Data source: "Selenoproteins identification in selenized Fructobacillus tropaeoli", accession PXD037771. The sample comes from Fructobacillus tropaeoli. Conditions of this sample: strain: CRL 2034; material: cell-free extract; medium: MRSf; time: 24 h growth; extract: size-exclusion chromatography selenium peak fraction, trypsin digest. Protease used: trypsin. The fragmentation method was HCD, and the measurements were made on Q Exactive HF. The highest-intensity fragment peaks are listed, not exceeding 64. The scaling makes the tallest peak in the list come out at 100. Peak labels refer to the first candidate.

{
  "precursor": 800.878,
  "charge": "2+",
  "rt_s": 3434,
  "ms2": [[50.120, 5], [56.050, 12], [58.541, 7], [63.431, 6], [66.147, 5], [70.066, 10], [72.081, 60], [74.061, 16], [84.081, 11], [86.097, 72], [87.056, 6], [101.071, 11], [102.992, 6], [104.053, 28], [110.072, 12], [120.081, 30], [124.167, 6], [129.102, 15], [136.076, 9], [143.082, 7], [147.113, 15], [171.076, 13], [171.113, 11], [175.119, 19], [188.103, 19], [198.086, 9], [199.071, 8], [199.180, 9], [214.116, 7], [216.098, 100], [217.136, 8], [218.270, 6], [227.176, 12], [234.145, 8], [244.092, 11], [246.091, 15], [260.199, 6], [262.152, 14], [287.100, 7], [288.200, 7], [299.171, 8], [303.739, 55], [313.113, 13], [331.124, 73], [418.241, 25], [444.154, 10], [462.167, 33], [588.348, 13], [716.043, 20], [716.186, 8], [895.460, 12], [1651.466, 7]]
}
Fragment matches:
ion	m/z
y1 +R	175.119
y2 +S	262.152
y4 +GV	418.241
y6 +GI	588.348
y9 +GSY	895.460
b2 +NT	216.098
b3 +D	331.124
b4 +M	462.167
b2-H2O	198.086
b2-NH3	199.071
b3-H2O	313.113
b4-H2O	444.154
a1	87.056
a2	188.103
int GI	171.113
imm V	72.081
imm T	74.061
imm L/I	86.097
imm M	104.053
imm Y	136.076
Candidate: NTDMIMGSYGIGVSR
Est. probability: 99%
Molecular formula: C66H109N19O23S2 | Calculated monoisotopic mass: 1599.7385 Da | Intensity explained: 60% | Backbone bonds with an ion: 8 of 14 | From protein: Proline--tRNA ligase (proS, A0ABM9MRV8) | Observed mass: 1599.741 Da